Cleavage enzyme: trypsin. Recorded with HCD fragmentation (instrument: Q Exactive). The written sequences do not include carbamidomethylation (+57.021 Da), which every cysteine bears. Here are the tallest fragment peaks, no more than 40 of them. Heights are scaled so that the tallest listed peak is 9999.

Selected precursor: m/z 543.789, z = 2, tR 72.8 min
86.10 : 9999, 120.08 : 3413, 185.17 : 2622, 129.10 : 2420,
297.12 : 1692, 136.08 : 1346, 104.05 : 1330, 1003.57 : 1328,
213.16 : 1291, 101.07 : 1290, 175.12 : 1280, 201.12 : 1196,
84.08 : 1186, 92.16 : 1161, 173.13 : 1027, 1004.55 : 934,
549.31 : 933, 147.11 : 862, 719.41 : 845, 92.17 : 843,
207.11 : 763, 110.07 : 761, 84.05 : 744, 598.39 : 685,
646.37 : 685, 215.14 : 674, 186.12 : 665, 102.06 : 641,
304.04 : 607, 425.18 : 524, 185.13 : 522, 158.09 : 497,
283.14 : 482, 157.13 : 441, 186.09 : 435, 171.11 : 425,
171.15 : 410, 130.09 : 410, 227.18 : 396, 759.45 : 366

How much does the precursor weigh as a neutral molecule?
M = (m/z − 1.00728) × 2 = 1085.563 Da.

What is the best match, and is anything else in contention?
(-17.03)-QANAGLFNLR
Estimated confidence: near certain

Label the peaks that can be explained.
a(1) = 84.05; immonium L/I = 86.10; immonium Q = 101.07; immonium F = 120.08; y(1)-NH3 = 158.09; int(GL) = 171.11; y(1) = 175.12; int(AN) = 186.09; b(3) = 297.12; b(5) = 425.18; y(4) = 549.31; y(6) = 719.41

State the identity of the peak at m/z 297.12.
The ion observed at m/z 297.12 is b(3). It represents the first 3 residues (QAN), charge 1+.